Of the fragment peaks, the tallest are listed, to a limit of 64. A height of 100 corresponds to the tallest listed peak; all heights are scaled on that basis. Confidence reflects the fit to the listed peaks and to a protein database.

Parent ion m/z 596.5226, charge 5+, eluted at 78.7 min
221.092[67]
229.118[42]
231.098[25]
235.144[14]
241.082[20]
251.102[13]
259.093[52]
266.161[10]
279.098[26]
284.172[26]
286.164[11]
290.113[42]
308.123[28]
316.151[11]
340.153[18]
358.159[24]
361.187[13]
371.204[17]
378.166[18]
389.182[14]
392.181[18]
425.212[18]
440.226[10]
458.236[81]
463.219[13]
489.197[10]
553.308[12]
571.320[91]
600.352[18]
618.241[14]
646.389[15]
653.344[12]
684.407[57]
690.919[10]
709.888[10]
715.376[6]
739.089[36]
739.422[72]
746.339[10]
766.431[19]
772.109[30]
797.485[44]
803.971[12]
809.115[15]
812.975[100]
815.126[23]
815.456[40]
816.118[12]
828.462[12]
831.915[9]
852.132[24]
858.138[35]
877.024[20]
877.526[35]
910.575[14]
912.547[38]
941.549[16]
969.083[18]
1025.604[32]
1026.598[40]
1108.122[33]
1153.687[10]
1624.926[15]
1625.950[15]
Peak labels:
  812.975 y15^2
  571.320 y5
  458.236 y4
  739.422 y20^3+i
  221.092 b2
  684.407 y6
  259.093 EE internal
  797.485 y7
  290.113 b3-H2O
  229.118 VE internal
  1026.598 y19^2
  815.456 y22^3+i
  912.547 y17^2
  739.089 y20^3
  858.138 y23^3
  877.526 y16^2+i
  1108.122 y20^2
  1025.604 y9
  772.109 y21^3
  308.123 b3
  279.098 YD internal
  284.172 y2
  231.098 EE-CO internal
  358.159 VEE internal
  815.126 y22^3
  877.024 y16^2
  241.082 EE-H2O internal
  392.181 EVY internal
  425.212 LSSH internal
  378.166 VYD internal
  969.083 y18^2
  600.352 PFGGLK internal
  340.153 VEE-H2O internal
  371.204 y3
  1624.926 y15
  646.389 y18^3
  910.575 y8
  389.182 b4-H2O
  463.219 YDLA internal
  251.102 YS internal
  553.308 y5-H2O
  803.971 y15-H2O^2
  316.151 SVE internal
  286.164 y5^2
  746.339 b7-H2O
  440.226 y4-H2O
  690.919 y13^2
  1153.687 y10
  266.161 y2-H2O
Rank 1: GYSVEEVYDLAKPFGGLKDILILSSHK
Probability: 99%
Mods: none
Formula: C138H216N32O41
Precursor mass error: -1.2 ppm
Explained intensity: 88%
Taxon: Homo sapiens
Measured neutral mass: 2977.577 Da
Stretches of unproven order: G1-Y2, P13-F14, G15-L17, H26-K27

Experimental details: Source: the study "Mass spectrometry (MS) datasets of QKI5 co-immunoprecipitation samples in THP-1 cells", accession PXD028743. The sample originates from Homo sapiens. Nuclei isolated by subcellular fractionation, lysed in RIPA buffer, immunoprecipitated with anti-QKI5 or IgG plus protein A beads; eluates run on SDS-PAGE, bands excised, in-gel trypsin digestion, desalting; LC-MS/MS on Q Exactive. Sample details: strain: THP-1; material: nuclear lysate; treatment: anti-QKI5 immunoprecipitation. Proteolytic enzyme: trypsin. Precursors were fragmented using HCD; instrument: Q Exactive.